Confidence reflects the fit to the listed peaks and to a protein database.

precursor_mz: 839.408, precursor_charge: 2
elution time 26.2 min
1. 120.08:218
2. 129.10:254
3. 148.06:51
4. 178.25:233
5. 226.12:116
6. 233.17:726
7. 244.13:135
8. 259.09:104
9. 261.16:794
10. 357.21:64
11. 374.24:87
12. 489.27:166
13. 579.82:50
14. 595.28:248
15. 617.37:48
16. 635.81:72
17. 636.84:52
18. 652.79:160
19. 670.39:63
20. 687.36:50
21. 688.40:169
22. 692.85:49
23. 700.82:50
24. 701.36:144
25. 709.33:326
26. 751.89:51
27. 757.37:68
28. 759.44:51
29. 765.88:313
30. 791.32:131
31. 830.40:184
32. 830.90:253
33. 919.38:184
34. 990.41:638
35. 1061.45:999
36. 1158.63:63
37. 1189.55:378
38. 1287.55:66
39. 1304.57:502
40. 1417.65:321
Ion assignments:
148.06 → y1
791.32 → y6
919.38 → y7
990.41 → y8
1061.45 → y9
1189.55 → y10
595.28 → y10 2+
1304.57 → y11
652.79 → y11 2+
1417.65 → y12
709.33 → y12 2+
261.16 → b2
374.24 → b3
489.27 → b4
617.37 → b5
688.40 → b6
759.44 → b7
1158.63 → b10
579.82 → b10 2+
636.84 → b11 2+
701.36 → b12 2+
765.88 → b13 2+
259.09 → y2-H2O
1287.55 → y11-NH3
700.82 → y12-NH3 2+
670.39 → b6-H2O
692.85 → b12-NH3 2+
757.37 → b13-NH3 2+
233.17 → a2
830.40 → p-H2O 2+
830.90 → p-NH3 2+
244.13 → int. DK
357.21 → int. LDK
120.08 → imm(F)
Likeliest peptide: FLLDKAAQRDNEEE [high]
Chemical formula: C71H112N20O27
Share of listed intensity explained: 91%
Bonds covered: 11 of 13
Protein match: Cell division cycle 5-like protein (CDC5L, Q99459)

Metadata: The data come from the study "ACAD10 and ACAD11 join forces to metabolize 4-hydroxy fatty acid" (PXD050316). Organism: Homo sapiens. Recorded for this sample: material: cell lysate affinity pull-down; extract: anti-HA pull-down. Digest: Glu-C. The measurements used Orbitrap Fusion Lumos as the mass spectrometer and HCD for fragmentation.